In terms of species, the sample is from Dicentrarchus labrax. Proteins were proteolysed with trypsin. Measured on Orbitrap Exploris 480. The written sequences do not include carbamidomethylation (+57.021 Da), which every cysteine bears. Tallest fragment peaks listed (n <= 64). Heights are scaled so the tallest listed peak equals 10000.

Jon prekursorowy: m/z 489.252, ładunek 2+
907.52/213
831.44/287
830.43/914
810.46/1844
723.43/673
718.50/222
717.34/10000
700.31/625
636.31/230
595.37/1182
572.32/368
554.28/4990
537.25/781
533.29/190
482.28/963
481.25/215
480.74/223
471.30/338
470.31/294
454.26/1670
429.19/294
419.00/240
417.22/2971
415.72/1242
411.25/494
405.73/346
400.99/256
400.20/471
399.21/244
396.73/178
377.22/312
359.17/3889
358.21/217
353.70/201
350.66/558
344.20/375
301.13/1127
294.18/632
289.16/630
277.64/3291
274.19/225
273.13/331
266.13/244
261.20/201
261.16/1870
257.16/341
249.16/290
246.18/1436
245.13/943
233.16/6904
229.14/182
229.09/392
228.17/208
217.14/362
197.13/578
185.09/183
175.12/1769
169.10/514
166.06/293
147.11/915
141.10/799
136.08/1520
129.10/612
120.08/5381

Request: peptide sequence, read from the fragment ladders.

The precursor appears at m/z 489.252 with charge 2+; its neutral mass is 976.489 Da.

y-ion ladder, read starting at the C-terminus, from H2O plus a proton (19.018):
y1 175.12: +156.10 = R
y2 289.16: +114.04 = N
y3 417.22: +128.06 = Q
y4 554.28: +137.06 = H
y5 717.34: +163.06 = Y
y6 830.43: +113.09 = L/I
Mass difference, last y ion to MH+: 147.07 = F

The spectrum matches FIYHQNR, whose calculated mass is 976.488 Da. Telling L from I takes more than these masses.

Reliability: almost certain
Ion assignments:
m/z 175.12: y1
m/z 289.16: y2
m/z 417.22: y3
m/z 554.28: y4
m/z 277.64: y4++
m/z 717.34: y5
m/z 359.17: y5++
m/z 830.43: y6
m/z 415.72: y6++
m/z 261.16: b2
m/z 399.21: y3-H2O
m/z 400.20: y3-NH3
m/z 537.25: y4-NH3
m/z 700.31: y5-NH3
m/z 350.66: y5-NH3++
m/z 233.16: a2
m/z 480.74: prec-NH3++
m/z 266.13: HQ internal
m/z 273.13: YH-CO internal
m/z 301.13: YH internal
m/z 429.19: YHQ internal
m/z 120.08: imm. F
m/z 136.08: imm. Y